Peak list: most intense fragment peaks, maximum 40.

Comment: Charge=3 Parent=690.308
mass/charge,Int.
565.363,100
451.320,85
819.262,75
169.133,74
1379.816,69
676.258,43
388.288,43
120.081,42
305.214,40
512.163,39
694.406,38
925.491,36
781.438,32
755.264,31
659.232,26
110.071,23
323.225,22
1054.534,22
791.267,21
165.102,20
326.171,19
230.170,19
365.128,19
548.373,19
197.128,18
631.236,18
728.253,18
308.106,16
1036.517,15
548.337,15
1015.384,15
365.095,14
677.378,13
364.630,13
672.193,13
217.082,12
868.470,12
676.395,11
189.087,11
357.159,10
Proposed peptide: FC(cam)GM(ox)FC(cam)PVEGSSENK(tmtpro), probability 0.99
PTMs: carbamidomethylation on C2, oxidation on M4, carbamidomethylation on C6 and a TMTpro tag on K15
Molecular formula: C81[13C]7H134N20[15N]2O29S3
Theoretical neutral mass: 2067.9025 Da
Intensity explained: 74%
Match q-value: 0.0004
Taxon: Rattus norvegicus
Observed mass: 2067.902 Da
Residues the ladder does not order: F1-C2, P7-V8
Assigned peaks: 120.081 imm(F); 169.133 int(PV-CO); 189.087 int(SE-CO); 197.128 int(PV); 217.082 int(SE); 305.214 intact tag; 308.106 b(2); 326.171 int(PVE); 357.159 int(C(cam)PV); 365.095 int(C(cam)GM(ox)); 365.128 b(3); 451.320 y(1); 512.163 b(4); 548.337 y(2)-NH3; 565.363 y(2); 631.236 a(5); 659.232 b(5); 676.395 y(3)-H2O; 677.378 y(3)-NH3; 694.406 y(3); 755.264 b(6)-CH4SO; 781.438 y(4); 791.267 a(6); 819.262 b(6); 868.470 y(5); 925.491 y(6); 1015.384 b(8); 1036.517 y(7)-H2O; 1054.534 y(7)

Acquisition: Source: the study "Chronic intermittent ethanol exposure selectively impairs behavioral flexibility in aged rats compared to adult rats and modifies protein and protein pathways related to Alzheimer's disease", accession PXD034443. Sample species: Rattus norvegicus. For digestion, trypsin was used. Instrument | Q Exactive HF.